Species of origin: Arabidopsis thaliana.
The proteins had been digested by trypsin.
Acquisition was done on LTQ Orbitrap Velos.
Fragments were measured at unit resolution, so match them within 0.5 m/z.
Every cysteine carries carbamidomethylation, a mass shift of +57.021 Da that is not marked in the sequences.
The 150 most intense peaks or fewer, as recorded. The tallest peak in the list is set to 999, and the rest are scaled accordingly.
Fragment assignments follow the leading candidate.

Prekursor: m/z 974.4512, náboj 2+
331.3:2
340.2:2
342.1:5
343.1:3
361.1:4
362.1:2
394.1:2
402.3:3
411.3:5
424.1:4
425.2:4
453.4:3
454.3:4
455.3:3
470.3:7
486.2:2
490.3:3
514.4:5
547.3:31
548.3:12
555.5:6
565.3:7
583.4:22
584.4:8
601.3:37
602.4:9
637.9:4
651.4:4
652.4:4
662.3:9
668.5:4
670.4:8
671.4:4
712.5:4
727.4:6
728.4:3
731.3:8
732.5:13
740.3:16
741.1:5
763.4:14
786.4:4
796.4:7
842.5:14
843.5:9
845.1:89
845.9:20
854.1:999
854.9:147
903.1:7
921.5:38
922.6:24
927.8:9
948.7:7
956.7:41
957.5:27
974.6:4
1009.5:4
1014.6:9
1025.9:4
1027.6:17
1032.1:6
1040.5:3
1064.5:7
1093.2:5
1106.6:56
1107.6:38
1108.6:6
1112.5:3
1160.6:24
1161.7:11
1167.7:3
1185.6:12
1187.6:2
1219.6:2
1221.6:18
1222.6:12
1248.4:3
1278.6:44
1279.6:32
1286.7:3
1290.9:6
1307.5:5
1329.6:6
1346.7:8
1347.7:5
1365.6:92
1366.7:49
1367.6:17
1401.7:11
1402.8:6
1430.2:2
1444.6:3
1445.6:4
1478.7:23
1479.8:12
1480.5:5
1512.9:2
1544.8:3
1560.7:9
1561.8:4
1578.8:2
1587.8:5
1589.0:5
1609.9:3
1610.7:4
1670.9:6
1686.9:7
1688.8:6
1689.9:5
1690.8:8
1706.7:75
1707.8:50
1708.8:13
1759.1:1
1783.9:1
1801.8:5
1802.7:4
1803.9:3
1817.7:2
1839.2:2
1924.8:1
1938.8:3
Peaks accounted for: 547.3 is y5, 921.5 is y9, 1106.6 is y11 +GQ, 1278.6 is y13 +GD, 1365.6 is y14 +S, 1478.7 is y15 +I, 1706.7 is y17 +PM, 854.1 is y17^2, 583.4 is b5, 845.1 is y17-18^2, 548.3 is y5 M+1, 584.4 is b5 M+1, 922.6 is y9 M+1, 1107.6 is y11 M+1, 1279.6 is y13 M+1, 1366.7 is y14 M+1, 1479.8 is y15 M+1, 1707.8 is y17 M+1
Candidate: LQPMISGDGQGTTDGEVDK
Chance of being right: 99%
PTMs: none
Elemental formula: C79H130N22O33S
Calculated monoisotopic mass: 1946.8891 Da
Matched intensity: 66%
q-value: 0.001
Neutral mass: 1946.888 Da
Order not fixed by the main ion series: L1-Q2, P3-M4, G7-D8, G9-Q10, G11-D14, G15-K19